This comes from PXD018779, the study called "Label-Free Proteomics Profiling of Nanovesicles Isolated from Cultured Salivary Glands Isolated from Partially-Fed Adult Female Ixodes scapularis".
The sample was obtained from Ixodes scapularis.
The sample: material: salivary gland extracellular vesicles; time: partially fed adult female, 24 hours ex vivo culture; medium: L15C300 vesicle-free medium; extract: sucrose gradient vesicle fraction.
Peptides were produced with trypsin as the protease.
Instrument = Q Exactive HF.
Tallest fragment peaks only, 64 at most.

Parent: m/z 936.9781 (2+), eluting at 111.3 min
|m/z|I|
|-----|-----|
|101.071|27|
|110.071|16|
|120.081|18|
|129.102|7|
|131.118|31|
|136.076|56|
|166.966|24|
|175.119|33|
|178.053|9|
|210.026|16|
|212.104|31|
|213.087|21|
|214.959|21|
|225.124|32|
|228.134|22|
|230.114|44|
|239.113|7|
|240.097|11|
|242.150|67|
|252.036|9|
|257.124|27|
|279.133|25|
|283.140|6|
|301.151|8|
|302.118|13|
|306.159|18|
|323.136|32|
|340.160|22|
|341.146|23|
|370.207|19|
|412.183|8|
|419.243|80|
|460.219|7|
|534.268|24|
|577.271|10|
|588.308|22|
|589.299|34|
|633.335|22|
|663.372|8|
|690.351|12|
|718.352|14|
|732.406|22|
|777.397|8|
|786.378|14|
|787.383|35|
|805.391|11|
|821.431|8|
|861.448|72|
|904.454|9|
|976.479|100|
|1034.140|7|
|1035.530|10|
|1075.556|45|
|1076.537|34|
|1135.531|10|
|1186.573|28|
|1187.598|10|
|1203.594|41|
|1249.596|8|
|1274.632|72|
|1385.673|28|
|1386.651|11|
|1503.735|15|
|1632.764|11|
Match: IQQTQAQVDEVVDIMR
ID confidence: 95%
Other contenders: none close
Molecular formula: C78H133N23O28S | Monoisotopic mass: 1871.9411 Da | Precursor mass error: +0.3 ppm | Intensity explained: 57% | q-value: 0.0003 | Protein match: Synaptic vesicle-associated integral membrane protein, putative (IscW_ISCW003940, B7PGX4) | Location: 32-47 | Organism: Ixodes scapularis | Neutral mass: 1871.942 Da | Residues the ladder does not order: I1-Q2, T4-Q5
Ion assignments: 175.119 y1+ +R, 306.159 y2+ +M, 419.243 y3+ +I, 534.268 y4+ +D, 633.335 y5+ +V, 732.406 y6+ +V, 861.448 y7+ +E, 976.479 y8+ +D, 1075.556 y9+ +V, 1203.594 y10+ +Q, 1274.632 y11+ +A, 1503.735 y13+ +TQ, 242.150 b2+ +IQ, 370.207 b3+ +Q, 1186.573 y10-NH3+, 1385.673 y12-NH3+, 225.124 b2-NH3+, 212.104 internal-QT-H2O, 228.134 internal-QV, 230.114 internal-QT, 257.124 internal-QQ, 283.140 internal-TQA-H2O, 301.151 internal-TQA, 101.071 immonium Q